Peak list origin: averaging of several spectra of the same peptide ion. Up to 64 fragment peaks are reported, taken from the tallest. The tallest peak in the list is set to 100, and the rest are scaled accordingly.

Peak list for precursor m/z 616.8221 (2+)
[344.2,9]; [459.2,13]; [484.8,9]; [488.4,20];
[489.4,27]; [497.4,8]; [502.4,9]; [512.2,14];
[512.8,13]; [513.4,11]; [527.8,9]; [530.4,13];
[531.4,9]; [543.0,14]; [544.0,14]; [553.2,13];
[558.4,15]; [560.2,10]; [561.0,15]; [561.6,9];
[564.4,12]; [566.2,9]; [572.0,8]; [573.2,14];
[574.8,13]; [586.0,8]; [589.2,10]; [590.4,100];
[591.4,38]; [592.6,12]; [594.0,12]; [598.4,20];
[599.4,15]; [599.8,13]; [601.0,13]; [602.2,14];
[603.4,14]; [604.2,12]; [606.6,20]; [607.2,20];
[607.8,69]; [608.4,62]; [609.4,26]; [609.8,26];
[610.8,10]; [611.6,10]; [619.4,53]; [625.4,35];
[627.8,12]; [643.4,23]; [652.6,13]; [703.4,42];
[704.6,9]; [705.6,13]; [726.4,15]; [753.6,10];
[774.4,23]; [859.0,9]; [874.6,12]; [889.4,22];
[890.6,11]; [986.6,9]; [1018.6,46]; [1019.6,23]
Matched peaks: y4 (489.4), y5 +T (590.4), y6 +I (703.4), y7 +A (774.4), y8 +D (889.4), y9 +E (1018.6), b3 +ITE (344.2), b4 +D (459.2), b5 +A (530.4), b6 +I (643.4), b5-H2O (512.2), b6-H2O (625.4), b7-H2O (726.4), parent-H2O++ (607.8), y5 isotope (591.4), y6 isotope (704.6), y8 isotope (890.6), y9 isotope (1019.6)
Potential peptides:
#1 ITEDAITDNLK (99%)
Mods: none
Molecular formula: C52H89N13O21
Calculated monoisotopic mass: 1231.6296 Da
Bond coverage: 6 of 10
Order taken from the database: I1-T2, D8-K11

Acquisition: The sample material stems from Danio rerio. Spectra were acquired by CID fragmentation. The fragment scans are low resolution (about ±0.5 m/z).